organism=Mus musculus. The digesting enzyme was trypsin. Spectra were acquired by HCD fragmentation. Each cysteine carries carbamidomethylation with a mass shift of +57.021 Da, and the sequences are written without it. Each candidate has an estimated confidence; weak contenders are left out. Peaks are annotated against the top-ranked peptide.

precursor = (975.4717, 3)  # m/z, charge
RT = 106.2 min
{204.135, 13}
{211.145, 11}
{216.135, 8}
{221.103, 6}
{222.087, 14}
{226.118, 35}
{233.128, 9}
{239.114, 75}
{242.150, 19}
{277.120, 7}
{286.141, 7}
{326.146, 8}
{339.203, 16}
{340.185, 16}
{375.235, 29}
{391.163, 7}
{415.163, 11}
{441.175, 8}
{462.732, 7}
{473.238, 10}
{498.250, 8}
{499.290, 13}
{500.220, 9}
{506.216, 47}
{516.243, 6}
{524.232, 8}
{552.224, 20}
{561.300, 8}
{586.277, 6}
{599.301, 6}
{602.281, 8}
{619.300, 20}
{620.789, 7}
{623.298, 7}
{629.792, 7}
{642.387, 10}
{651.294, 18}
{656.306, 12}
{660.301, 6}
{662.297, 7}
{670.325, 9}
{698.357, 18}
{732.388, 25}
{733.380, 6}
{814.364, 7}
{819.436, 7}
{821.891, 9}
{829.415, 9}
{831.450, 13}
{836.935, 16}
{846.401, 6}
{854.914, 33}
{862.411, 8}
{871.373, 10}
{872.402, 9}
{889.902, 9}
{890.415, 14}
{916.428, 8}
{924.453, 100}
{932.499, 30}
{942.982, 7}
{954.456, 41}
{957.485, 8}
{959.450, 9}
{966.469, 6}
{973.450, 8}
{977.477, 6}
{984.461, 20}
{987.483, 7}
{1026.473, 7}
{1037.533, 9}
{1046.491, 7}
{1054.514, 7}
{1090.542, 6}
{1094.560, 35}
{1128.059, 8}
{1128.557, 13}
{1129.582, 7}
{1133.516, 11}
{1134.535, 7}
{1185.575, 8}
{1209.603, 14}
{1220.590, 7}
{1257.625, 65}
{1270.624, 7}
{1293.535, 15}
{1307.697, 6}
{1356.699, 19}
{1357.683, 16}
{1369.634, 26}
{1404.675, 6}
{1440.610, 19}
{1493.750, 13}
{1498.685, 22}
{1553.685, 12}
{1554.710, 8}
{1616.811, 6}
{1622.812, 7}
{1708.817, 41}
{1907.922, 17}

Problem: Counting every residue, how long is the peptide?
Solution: 27 residues in total.

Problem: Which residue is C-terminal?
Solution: Arginine [R].

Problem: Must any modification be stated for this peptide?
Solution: No, there is none to report.

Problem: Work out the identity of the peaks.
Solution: [(375.235, "y3"), (561.300, "y5"), (698.357, "y6"), (924.453, "y8"), (462.732, "y8^2"), (1037.533, "y9"), (1094.560, "y10"), (1257.625, "y11"), (1356.699, "y12"), (1493.750, "y13"), (1622.812, "y14"), (1907.922, "y17"), (954.456, "y17^2"), (1054.514, "y19^2"), (1128.059, "y20^2"), (1185.575, "y21^2"), (1270.624, "y23^2"), (286.141, "b3"), (473.238, "y4-NH3"), (670.325, "y12-NH3^2"), (340.185, "int IPE"), (415.163, "int PGME"), (552.224, "int PGMEH"), (651.294, "int PGMEHV"), (1128.557, "y20^2 M+1")]

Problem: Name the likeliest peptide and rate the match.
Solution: PTSVGLDFSLPGMEHVYGIPEHADSLR
Confidence in the match: 90%

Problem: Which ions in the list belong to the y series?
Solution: y3, y5, y6, y8, y9, y10, y11, y12, y13, y14, y17, y19, y20, y21 and y23.